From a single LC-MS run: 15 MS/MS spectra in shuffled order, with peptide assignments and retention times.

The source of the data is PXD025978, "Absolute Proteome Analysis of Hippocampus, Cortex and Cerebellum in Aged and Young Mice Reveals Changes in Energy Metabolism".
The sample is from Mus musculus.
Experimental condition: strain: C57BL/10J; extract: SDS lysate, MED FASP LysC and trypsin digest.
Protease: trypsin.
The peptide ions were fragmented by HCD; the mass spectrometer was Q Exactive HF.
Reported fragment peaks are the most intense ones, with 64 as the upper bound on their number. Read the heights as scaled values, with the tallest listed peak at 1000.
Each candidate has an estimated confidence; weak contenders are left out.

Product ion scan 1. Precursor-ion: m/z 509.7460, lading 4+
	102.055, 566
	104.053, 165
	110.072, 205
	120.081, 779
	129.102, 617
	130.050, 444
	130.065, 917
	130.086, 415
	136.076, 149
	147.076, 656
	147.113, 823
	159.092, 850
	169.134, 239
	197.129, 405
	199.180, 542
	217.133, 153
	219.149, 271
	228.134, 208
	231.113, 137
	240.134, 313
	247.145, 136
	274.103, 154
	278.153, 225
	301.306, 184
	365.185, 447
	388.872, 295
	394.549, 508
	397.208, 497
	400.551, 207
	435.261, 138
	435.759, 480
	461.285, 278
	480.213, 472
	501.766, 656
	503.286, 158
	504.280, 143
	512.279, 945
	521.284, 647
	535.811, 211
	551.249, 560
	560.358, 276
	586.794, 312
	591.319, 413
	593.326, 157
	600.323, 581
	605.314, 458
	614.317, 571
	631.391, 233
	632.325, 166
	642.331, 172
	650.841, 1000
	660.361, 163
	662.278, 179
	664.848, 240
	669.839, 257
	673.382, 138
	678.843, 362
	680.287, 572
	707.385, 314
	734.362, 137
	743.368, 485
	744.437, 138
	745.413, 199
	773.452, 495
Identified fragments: y1 +K = 147.113; y2 +M = 278.153; y3 +S = 365.185; y4 +D = 480.213; y5 +A = 551.249; y6 +E = 680.287; b8(2+) = 521.284; b9(2+) +W = 614.317; b10(2+) +E = 678.843; b11(2+) +E = 743.368; y1-18 = 129.102; y1-17 = 130.086; y6-18 = 662.278; b4-17(2+) = 240.134; b8-18(2+) = 512.279; b9-18(2+) = 605.314; b10-18(2+) = 669.839; b11-18(2+) = 734.362; a1 = 102.055; ADS internal = 274.103; immonium M = 104.053; immonium F = 120.081; immonium W = 159.092
Suggested sequence: EIRPFRQNWEEADSMK
How sure: 99%
Elution time: 53.9 minutes

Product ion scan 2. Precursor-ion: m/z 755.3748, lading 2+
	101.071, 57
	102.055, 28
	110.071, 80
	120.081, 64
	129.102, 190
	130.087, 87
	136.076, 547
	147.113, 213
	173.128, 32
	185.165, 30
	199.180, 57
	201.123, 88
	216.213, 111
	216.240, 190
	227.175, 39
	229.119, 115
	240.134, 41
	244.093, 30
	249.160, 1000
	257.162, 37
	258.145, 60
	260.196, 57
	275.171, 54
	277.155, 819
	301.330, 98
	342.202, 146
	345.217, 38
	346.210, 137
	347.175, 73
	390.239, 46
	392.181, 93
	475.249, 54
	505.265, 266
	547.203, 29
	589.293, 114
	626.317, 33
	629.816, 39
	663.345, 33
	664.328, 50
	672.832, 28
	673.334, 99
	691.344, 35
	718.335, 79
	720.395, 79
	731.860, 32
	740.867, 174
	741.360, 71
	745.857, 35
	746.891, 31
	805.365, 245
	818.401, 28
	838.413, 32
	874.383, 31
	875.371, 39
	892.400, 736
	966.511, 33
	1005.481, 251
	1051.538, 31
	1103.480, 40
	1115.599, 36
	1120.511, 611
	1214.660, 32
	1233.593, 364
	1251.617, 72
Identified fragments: y1 +K = 147.113; y2 +Q = 275.171; y3 +A = 346.210; y4 +E = 475.249; y5 +N = 589.293; y6 +E = 718.335; y7 +S = 805.365; y8 +S = 892.400; y9 +I = 1005.481; y10 +D = 1120.511; y11 +I = 1233.593; b2 +YL = 277.155; b3 +I = 390.239; b4 +D = 505.265; y1-18 = 129.102; y1-17 = 130.087; y2-18 = 257.162; y2-17 = 258.145; y8-18 = 874.383; y8-17 = 875.371; y10-17 = 1103.480; a2 = 249.160; IS-28 internal = 173.128; LI-28 internal = 199.180; IS internal = 201.123; LI internal = 227.175; ID internal = 229.119; EN internal = 244.093; LID internal = 342.202; immonium Q = 101.071; immonium E = 102.055; immonium Y = 136.076
Suggested sequence: YLIDISSENEAQK
How sure: 99%
Elution time: 65.3 minutes

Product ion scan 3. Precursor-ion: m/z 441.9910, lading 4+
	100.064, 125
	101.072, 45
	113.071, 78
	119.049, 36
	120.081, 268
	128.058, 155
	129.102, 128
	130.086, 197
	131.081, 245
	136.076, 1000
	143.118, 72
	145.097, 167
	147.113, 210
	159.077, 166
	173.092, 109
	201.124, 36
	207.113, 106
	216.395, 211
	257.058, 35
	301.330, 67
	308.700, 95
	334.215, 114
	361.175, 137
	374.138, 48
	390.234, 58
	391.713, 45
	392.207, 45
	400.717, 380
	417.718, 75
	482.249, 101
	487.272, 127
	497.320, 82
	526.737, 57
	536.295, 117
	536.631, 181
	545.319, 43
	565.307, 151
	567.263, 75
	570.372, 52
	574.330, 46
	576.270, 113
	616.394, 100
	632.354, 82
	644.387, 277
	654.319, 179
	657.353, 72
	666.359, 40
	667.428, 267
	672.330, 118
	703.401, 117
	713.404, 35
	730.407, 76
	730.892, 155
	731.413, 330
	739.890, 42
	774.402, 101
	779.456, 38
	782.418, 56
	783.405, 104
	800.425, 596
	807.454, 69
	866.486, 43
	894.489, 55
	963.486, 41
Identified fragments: y1 +K = 147.113; y5 = 574.330; y7 +PE = 800.425; y7(2+) = 400.717; y8 +Y = 963.486; y8(2+) = 482.249; y13(2+) = 730.407; y13(3+) = 487.272; y14(3+) +F = 536.295; y15(3+) +S = 565.307; b2 +AS = 159.077; y1-18 = 129.102; y1-17 = 130.086; y7-18 = 782.418; y7-17 = 783.405; y7-18(2+) = 391.713; y7-17(2+) = 392.207; a2 = 131.081; PERVGD internal = 654.319; immonium F = 120.081; immonium Y = 136.076; y14(3+) M+1 = 536.631
Suggested sequence: ASFLRAGVYPERVGDK
How sure: 99%
Elution time: 52.0 minutes

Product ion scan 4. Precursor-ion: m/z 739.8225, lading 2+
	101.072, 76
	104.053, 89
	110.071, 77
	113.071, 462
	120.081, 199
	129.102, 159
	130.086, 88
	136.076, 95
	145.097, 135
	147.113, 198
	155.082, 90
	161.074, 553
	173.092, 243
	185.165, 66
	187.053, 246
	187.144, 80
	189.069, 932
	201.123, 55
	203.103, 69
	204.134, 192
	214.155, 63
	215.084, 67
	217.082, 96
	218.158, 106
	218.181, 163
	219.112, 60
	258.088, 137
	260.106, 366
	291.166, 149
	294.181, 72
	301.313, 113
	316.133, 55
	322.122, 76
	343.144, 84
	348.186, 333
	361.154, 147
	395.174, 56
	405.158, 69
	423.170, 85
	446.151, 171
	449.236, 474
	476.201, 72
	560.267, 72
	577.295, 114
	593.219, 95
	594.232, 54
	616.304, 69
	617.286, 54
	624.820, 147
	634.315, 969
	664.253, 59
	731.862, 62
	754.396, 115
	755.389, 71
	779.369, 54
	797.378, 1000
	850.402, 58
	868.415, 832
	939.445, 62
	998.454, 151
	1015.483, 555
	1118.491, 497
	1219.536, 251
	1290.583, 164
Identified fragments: y1 +K = 147.113; y2 +G = 204.134; y3 +S = 291.166; y4 +G = 348.186; y5 +T = 449.236; y6 +Q = 577.295; y7 +G = 634.315; y8 +Y = 797.378; y9 +A = 868.415; y10 +F = 1015.483; y11 +C = 1118.491; y12 +T = 1219.536; y13 +A = 1290.583; b2 +GM = 189.069; b3 +A = 260.106; b4 +T = 361.154; y1-18 = 129.102; y1-17 = 130.086; y6-17 = 560.267; y7-18 = 616.304; y7-17 = 617.286; y8-18 = 779.369; y9-18 = 850.402; y10-17 = 998.454; b4-18 = 343.144; b5-18 = 446.151; b6-18 = 593.219; b7-18 = 664.253; a2 = 161.074; AT-28 internal = 145.097; AT-18 internal = 155.082; AT internal = 173.092; FA internal = 219.112; CFA internal = 322.122; ATCF internal = 423.170; immonium Q = 101.072; immonium M = 104.053; immonium F = 120.081; immonium Y = 136.076
Suggested sequence: GMATCFAYGQTGSGK
How sure: 99%
Elution time: 56.8 minutes

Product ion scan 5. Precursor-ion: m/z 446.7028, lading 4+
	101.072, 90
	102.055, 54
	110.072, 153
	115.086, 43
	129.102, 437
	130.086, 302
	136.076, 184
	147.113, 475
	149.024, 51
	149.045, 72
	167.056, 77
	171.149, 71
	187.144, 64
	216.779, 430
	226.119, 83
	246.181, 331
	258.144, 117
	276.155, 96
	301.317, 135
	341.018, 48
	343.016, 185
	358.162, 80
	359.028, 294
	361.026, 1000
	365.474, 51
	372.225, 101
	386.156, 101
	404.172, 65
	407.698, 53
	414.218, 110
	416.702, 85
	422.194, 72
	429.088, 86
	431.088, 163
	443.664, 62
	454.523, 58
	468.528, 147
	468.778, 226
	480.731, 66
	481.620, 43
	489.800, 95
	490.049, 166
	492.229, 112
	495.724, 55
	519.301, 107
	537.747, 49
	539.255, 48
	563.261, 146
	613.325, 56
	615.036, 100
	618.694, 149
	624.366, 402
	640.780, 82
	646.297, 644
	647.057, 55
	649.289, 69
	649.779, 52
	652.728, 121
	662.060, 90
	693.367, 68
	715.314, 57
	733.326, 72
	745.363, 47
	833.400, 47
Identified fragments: y1 +K = 147.113; y2 +E = 276.155; y4 +SE = 492.229; y5 +A = 563.261; b3 +EHH = 404.172; b6 +LSE = 733.326; b7(2+) +V = 416.702; b8(2+) +Q = 480.731; b9(2+) +N = 537.747; y1-18 = 129.102; y1-17 = 130.086; y2-18 = 258.144; b3-18 = 386.156; b6-18 = 715.314; b6-18(2+) = 358.162; b7-18(2+) = 407.698; a1 = 102.055; immonium Q = 101.072; immonium H = 110.072
Suggested sequence: EHHLSEVQNM(ox)ASEEK
How sure: 99%
Elution time: 20.8 minutes

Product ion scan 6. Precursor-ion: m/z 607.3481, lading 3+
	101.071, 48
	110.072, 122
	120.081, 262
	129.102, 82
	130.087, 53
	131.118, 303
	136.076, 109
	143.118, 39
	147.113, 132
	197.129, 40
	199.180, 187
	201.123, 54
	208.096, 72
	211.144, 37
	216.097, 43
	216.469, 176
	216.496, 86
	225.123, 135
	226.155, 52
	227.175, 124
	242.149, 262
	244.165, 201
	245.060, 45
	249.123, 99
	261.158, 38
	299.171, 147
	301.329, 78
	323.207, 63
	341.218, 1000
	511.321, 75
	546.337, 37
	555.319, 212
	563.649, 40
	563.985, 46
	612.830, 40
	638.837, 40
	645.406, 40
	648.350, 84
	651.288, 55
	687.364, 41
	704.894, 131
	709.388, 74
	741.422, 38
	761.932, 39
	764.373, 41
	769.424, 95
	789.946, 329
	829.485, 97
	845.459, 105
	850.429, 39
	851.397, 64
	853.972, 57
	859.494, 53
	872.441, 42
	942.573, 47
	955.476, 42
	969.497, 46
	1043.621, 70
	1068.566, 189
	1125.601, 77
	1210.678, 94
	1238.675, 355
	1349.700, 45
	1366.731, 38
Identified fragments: y1 +K = 147.113; y2 +P = 244.165; y3 +P = 341.218; y5 +GL = 511.321; y10(2+) = 555.319; y11(2+) +D = 612.830; y12(2+) +A = 648.350; y13(2+) +L = 704.894; y15(2+) +GI = 789.946; y16(2+) +Q = 853.972; b2 +LQ = 242.149; b3 +G = 299.171; b13 = 1366.731; y1-18 = 129.102; y1-17 = 130.087; y2-18 = 226.155; y3-18 = 323.207; y16-17(2+) = 845.459; b2-17 = 225.123; b13-17 = 1349.700; IL-28 internal = 199.180; LP internal = 211.144; IL internal = 227.175; immonium Q = 101.071
Suggested sequence: LQGILADLRDVDGLPPK
How sure: 99%
Elution time: 95.3 minutes

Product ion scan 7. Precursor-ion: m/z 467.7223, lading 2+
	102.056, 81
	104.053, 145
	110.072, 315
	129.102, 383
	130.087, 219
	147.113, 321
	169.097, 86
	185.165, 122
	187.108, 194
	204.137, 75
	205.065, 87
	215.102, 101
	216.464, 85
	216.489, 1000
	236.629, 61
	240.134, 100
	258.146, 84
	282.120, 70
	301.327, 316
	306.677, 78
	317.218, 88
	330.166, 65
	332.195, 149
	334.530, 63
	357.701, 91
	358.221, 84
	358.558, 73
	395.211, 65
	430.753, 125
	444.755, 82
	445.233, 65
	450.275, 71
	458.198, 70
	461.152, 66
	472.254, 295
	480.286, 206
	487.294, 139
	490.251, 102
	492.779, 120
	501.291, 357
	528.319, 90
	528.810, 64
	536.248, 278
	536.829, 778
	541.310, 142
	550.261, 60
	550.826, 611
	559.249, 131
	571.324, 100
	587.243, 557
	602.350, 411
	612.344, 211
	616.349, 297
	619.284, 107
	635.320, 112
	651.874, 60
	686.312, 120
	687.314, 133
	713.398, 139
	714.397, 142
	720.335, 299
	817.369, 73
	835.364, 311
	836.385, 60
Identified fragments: y1 +K = 147.113; y4 +DVE = 490.251; y5 +E = 619.284; y6 +T = 720.335; y7 +D = 835.364; b2 +VD = 215.102; y1-18 = 129.102; y1-17 = 130.087; y2-18 = 258.146; y7-18 = 817.369; a2 = 187.108; immonium E = 102.056
Suggested sequence: VDTEDVEK
How sure: 99%
Probably mixed in: DREGEVTASHGLK/3 at m/z 466.90, with y3 = 317.218; b4 = 458.198; y5 = 541.310; b5 = 587.243; y6 = 612.344; b6 = 686.312
Elution time: 19.3 minutes

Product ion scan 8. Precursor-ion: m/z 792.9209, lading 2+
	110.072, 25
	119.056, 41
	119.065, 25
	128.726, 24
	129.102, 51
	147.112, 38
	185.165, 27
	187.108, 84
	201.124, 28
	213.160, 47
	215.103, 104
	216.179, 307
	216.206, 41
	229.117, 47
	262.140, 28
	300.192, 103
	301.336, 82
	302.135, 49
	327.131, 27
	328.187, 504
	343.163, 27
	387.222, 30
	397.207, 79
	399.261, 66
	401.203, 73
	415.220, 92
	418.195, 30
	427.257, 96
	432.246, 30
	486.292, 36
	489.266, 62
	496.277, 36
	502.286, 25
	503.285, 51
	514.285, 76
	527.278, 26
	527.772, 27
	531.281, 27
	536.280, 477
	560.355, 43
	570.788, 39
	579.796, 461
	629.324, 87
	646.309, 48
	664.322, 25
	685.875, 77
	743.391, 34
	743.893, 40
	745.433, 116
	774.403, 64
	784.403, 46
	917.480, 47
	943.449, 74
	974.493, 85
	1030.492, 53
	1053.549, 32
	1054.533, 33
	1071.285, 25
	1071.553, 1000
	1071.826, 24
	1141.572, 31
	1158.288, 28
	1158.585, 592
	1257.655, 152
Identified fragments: y1 +K = 147.112; y5 = 560.355; y7 +NA = 745.433; y9 +GD = 917.480; y10 +G = 974.493; y11 +P = 1071.553; y11(2+) = 536.280; y12 +S = 1158.585; y12(2+) = 579.796; y13 +V = 1257.655; y13(2+) = 629.324; y14(2+) +I = 685.875; y15(2+) +D = 743.391; b2 +VD = 215.103; b3 +I = 328.187; b4 +V = 427.257; b5 +S = 514.285; y1-18 = 129.102; y11-18 = 1053.549; y11-17 = 1054.533; y11-18(2+) = 527.278; y11-17(2+) = 527.772; y12-17 = 1141.572; y12-18(2+) = 570.788; b5-18 = 496.277; a2 = 187.108; a3 = 300.192; a4 = 399.261; a5 = 486.292; precursor-17(2+) = 784.403; IV-28 internal = 185.165; SL internal = 201.124; IV internal = 213.160; DI internal = 229.117; PGGD internal = 327.131; DIVS internal = 415.220; y15(2+) M+1 = 743.893
Suggested sequence: VDIVSPGGDNAGSLRK
How sure: 99%
Elution time: 44.7 minutes

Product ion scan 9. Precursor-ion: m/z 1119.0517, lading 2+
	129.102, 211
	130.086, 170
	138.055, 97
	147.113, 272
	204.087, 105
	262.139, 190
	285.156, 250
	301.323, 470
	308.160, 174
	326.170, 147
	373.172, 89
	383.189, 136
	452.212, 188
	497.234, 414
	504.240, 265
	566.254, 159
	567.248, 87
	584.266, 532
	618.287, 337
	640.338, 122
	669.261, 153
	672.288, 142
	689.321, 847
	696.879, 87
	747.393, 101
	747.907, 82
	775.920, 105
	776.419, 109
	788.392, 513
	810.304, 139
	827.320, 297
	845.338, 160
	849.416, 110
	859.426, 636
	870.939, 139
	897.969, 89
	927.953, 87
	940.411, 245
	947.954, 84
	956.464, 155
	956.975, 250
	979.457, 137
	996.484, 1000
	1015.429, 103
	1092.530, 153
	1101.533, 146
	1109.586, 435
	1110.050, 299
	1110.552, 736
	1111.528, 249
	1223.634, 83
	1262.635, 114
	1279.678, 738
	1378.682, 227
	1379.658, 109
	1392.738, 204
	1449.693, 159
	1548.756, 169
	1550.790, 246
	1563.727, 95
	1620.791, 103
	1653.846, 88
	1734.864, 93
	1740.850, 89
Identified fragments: y1 +K = 147.113; y2 +D = 262.139; y4 +NQ = 504.240; y5 +N = 618.287; y6 +A = 689.321; y7 +V = 788.392; y8 +A = 859.426; y9 +H = 996.484; y10 +I = 1109.586; y12 +GL = 1279.678; y12(2+) = 640.338; y13 +I = 1392.738; y13(2+) = 696.879; y14(2+) +T = 747.393; y15(2+) +G = 775.920; y16 +C = 1653.846; y17 +S = 1740.850; y17(2+) = 870.939; y18(2+) +N = 927.953; y19(2+) +G = 956.464; b3 +(pyro)-QTI = 326.170; b4 +G = 383.189; b5 +N = 497.234; b6 +S = 584.266; b9 +CGT = 845.338; b14 = 1378.682; b15 +A = 1449.693; b16 +V = 1548.756; y1-18 = 129.102; y1-17 = 130.086; y3-17 = 373.172; y6-17 = 672.288; y9-17 = 979.457; y10-17 = 1092.530; y12-17 = 1262.635; y19-17(2+) = 947.954; b3-18 = 308.160; b6-18 = 566.254; b6-17 = 567.248; b7-18 = 669.261; b9-18 = 827.320; b10-18 = 940.411; b12-17 = 1111.528; precursor-18(2+) = 1110.050; precursor-17(2+) = 1110.552; IGN internal = 285.156; y15(2+) M+1 = 776.419
Suggested sequence: (pyro)-QTIGNSCGTIGLIHAVANNQDK
How sure: 99%
Elution time: 90.9 minutes

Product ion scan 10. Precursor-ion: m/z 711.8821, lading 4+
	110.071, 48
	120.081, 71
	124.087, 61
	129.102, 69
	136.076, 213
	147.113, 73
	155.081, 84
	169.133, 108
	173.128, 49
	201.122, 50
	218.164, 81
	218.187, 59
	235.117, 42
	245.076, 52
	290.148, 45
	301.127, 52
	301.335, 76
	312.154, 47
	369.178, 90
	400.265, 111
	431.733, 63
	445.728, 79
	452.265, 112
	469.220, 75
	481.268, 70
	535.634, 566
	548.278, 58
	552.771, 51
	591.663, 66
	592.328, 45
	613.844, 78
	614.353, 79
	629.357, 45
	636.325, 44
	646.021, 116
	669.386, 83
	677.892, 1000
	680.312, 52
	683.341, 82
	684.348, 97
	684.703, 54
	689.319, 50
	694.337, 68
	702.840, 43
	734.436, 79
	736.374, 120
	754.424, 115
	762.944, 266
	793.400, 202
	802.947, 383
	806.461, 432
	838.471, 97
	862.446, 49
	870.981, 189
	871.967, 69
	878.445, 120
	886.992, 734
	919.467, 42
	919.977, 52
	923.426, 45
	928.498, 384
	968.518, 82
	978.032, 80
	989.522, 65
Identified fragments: y1 +K = 147.113; y3 +RP = 400.265; y5 +VD = 614.353; y11(2+) = 629.357; y12(2+) +P = 677.892; y12(3+) = 452.265; y13(2+) +I = 734.436; y14(2+) +G = 762.944; y15(2+) +S = 806.461; y16(2+) +E = 870.981; y17(2+) +D = 928.498; y18(2+) +V = 978.032; y19(3+) +P = 684.703; b4 = 469.220; b4(2+) = 235.117; b6(2+) +PG = 312.154; b7 +I = 736.374; b8 +G = 793.400; b9(2+) +P = 445.728; b10 +V = 989.522; b11(2+) +D = 552.771; b14(2+) +ESG = 689.319; y1-18 = 129.102; y12-17(2+) = 669.386; y14-17(2+) = 754.424; y17-17(2+) = 919.977; b14-18(2+) = 680.312; PG internal = 155.081; TV-28 internal = 173.128; TV internal = 201.122; DE internal = 245.076; HY internal = 301.127; GPVD internal = 369.178; immonium H = 110.071; immonium Y = 136.076
Suggested sequence: APHYPGIGPVDESGIPTAIRTTVDRPK
How sure: 99%
Elution time: 75.0 minutes

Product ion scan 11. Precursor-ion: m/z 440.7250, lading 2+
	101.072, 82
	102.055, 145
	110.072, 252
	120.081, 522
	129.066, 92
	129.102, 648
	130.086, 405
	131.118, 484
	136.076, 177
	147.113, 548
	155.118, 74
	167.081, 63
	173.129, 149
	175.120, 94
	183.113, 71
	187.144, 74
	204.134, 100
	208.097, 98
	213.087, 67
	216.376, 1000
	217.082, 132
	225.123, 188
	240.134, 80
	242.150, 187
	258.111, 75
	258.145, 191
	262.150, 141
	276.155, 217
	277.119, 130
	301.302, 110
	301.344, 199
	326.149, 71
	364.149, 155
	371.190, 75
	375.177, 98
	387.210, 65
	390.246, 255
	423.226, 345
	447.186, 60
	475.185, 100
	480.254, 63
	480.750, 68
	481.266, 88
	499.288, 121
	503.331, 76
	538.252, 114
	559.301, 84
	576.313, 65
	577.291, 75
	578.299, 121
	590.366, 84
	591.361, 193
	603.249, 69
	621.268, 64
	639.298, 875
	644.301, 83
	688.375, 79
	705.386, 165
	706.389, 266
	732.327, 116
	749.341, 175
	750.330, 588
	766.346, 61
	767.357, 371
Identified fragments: y1 +K = 147.113; y2 +E = 276.155; y3 +F = 423.226; y4 +D = 538.252; y5 +T = 639.298; y6 +Q = 767.357; b2 +IQ = 242.150; y1-18 = 129.102; y1-17 = 130.086; y2-18 = 258.145; y6-18 = 749.341; y6-17 = 750.330; y6-18(2+) = 375.177; b2-17 = 225.123; TDF internal = 364.149; immonium Q = 101.072; immonium E = 102.055; immonium F = 120.081
Suggested sequence: IQTDFEK
How sure: 99%
Elution time: 32.6 minutes

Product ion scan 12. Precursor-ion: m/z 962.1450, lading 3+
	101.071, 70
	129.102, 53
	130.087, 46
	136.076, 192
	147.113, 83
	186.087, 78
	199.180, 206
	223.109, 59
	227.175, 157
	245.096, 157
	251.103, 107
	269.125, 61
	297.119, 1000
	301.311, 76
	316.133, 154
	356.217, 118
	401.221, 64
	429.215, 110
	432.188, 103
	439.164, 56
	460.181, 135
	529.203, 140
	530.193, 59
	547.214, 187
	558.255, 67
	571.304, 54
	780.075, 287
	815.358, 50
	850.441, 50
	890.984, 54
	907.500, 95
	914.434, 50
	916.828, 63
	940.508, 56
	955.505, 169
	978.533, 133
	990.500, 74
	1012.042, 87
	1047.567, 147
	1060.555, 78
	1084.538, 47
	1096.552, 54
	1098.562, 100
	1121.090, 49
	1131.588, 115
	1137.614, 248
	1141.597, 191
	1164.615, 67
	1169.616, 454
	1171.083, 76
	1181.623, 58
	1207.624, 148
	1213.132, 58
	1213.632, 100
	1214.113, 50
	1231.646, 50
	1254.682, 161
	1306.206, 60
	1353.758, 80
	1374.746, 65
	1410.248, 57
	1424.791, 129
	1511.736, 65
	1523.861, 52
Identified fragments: y1 +K = 147.113; y8 = 907.500; y9 +A = 978.533; y10 +Y = 1141.597; y10(2+) = 571.304; y11 +I = 1254.682; y12 +V = 1353.758; y13 +A = 1424.791; y14 +V = 1523.861; y16(2+) +EQ = 890.984; y17(2+) +E = 955.505; y18(2+) +I = 1012.042; y19(2+) +A = 1047.567; y20(2+) +M(ox) = 1121.090; y21(2+) +P = 1169.616; y22(2+) +S = 1213.132; b3 +(pyro)-QGQ = 297.119; b4 +Y = 460.181; b5 +S = 547.214; y1-18 = 129.102; y1-17 = 130.087; y21-64(2+) = 1137.614; b5-18 = 529.203; b5-17 = 530.193; a3 = 269.125; a4 = 432.188; GQ internal = 186.087; YS-28 internal = 223.109; PM(ox) internal = 245.096; YS internal = 251.103; PM(ox)A internal = 316.133; PM(ox)AI internal = 429.215; PM(ox)AIE internal = 558.255; immonium Q = 101.071; immonium Y = 136.076; y22(2+) M+1 = 1213.632
Suggested sequence: (pyro)-QGQYSPM(ox)AIEEQVAVIYAGVRGYLDK
How sure: 99%
Elution time: 105.8 minutes

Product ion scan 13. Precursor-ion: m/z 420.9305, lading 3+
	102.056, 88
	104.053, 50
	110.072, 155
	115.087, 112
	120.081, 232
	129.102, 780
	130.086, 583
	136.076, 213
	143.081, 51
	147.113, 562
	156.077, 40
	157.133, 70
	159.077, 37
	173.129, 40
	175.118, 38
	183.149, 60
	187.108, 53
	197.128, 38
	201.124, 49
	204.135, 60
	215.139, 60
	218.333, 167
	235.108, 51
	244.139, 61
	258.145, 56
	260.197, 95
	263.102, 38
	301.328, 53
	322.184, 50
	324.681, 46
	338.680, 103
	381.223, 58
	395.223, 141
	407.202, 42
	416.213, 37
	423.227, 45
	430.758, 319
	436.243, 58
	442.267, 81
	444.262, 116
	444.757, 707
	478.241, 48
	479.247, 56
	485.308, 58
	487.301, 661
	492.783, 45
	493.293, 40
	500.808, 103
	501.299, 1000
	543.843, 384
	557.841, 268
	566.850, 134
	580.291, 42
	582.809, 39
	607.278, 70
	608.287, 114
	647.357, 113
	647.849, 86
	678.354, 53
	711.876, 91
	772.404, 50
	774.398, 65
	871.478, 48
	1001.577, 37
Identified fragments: y1 +K = 147.113; y2 +L = 260.197; b5(2+) = 338.680; b6(2+) +L = 395.223; b7(2+) +V = 444.757; b8(2+) +L = 501.299; b9(2+) +L = 557.841; y1-18 = 129.102; y1-17 = 130.086; y9-18(2+) = 543.843; b6-17 = 772.404; b7-17 = 871.478; b7-17(2+) = 436.243; b8-17(2+) = 492.783; AY internal = 235.108; immonium E = 102.056; immonium Y = 136.076
Suggested sequence: RAYRELVLLK
How sure: 99%
Elution time: 46.7 minutes

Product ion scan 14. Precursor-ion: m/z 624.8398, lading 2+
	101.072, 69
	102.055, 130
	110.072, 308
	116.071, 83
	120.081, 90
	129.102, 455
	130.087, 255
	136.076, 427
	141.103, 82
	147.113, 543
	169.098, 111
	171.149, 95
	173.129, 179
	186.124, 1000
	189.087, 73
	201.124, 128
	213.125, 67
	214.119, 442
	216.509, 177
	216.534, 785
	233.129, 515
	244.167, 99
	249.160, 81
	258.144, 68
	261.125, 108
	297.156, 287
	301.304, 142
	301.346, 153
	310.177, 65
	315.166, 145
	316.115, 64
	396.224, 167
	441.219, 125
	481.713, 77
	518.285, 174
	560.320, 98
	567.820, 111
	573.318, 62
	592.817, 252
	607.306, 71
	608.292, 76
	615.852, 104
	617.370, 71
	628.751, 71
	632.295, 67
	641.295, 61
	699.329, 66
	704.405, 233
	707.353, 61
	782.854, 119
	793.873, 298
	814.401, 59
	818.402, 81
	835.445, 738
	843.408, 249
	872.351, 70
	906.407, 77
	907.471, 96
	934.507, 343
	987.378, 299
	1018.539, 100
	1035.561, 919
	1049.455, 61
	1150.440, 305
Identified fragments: y1 +K = 147.113; y5 = 617.370; y6 +S = 704.405; y7 +M = 835.445; y8 +V = 934.507; y9 +T = 1035.561; y9(2+) = 518.285; y10(2+) +V = 567.820; b2 +NV = 214.119; b3 +T = 315.166; y1-18 = 129.102; y1-17 = 130.087; y9-17 = 1018.539; b3-18 = 297.156; b4-18 = 396.224; a2 = 186.124; VT-28 internal = 173.129; VT internal = 201.124
Suggested sequence: NVTVMSLRSNK
How sure: 99%
Elution time: 38.3 minutes

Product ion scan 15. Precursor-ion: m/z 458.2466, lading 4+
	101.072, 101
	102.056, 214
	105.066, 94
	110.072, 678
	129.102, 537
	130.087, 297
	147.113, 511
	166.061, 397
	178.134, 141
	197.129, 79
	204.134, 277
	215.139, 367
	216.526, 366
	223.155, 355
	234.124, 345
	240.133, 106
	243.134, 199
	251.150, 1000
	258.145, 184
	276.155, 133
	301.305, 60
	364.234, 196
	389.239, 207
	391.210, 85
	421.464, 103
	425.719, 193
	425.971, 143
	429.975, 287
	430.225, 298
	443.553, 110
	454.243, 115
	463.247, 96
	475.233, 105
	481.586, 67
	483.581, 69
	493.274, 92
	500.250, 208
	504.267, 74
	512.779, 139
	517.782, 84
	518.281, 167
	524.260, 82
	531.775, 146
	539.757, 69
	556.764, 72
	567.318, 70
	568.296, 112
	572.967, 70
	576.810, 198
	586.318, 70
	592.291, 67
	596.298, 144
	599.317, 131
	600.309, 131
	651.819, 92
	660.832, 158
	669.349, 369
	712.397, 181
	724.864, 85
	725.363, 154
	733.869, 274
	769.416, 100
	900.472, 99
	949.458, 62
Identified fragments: y1 +K = 147.113; y2 +E = 276.155; y3 +L = 389.239; y4 +E = 518.281; y7(2+) +RNH = 463.247; y8(2+) +V = 512.779; y9(2+) +Q = 576.810; y11(2+) +GQ = 669.349; y12(2+) +E = 733.869; y14(3+) +HL = 572.967; y14(4+) = 429.975; b2 +LH = 251.150; b3 +L = 364.234; b4 +E = 493.274; y1-18 = 129.102; y1-17 = 130.087; y2-18 = 258.145; y7-18(2+) = 454.243; y8-17(2+) = 504.267; y9-17(2+) = 568.296; y11-17(2+) = 660.832; y12-18(2+) = 724.864; y12-17(2+) = 725.363; a2 = 223.155; LE-28 internal = 215.139; LE internal = 243.134; immonium Q = 101.072; immonium E = 102.056; immonium H = 110.072; y14(4+) M+1 = 430.225
Suggested sequence: LHLEGQQVRNHELEK
How sure: 99%
Probably mixed in: RVEDVLGK/2 at m/z 458.27, with y2 = 204.134; b4 = 500.250; b5 = 599.317; b6 = 712.397; b7 = 769.416
Elution time: 28.0 minutes